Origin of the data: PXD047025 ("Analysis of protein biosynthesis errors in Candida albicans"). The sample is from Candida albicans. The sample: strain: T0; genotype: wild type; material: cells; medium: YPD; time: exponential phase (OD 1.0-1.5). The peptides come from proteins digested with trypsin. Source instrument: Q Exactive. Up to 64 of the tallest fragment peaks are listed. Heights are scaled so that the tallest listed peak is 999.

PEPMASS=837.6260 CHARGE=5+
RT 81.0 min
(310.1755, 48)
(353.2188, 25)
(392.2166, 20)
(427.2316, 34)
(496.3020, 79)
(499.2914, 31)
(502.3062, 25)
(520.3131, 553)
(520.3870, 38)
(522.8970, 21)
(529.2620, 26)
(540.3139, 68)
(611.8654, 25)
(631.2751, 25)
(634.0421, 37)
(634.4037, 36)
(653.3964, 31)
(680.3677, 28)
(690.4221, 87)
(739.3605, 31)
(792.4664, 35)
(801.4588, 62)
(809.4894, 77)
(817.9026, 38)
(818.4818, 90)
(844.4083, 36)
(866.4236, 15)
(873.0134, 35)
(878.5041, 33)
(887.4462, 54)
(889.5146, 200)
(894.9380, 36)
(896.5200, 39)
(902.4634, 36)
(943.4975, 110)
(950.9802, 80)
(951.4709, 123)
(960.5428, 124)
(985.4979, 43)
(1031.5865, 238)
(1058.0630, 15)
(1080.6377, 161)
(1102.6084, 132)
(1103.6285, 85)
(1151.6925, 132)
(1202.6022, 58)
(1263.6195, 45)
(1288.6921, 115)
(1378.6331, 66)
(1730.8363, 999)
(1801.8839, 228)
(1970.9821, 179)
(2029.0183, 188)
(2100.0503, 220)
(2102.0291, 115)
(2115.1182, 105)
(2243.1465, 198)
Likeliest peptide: AALNHLMYSLASEEKEIQAIAVAPGVVDTEMQNDIREK
How sure: low
Close rivals: nothing close
Ions assigned: {"353.2188": "internal PGVV", "499.2914": "internal KEIQ", "739.3605": "y12^2", "950.9802": "b17^2", "1378.6331": "y11", "1730.8363": "y15", "1801.8839": "y16", "2029.0183": "b18", "2100.0503": "b19"}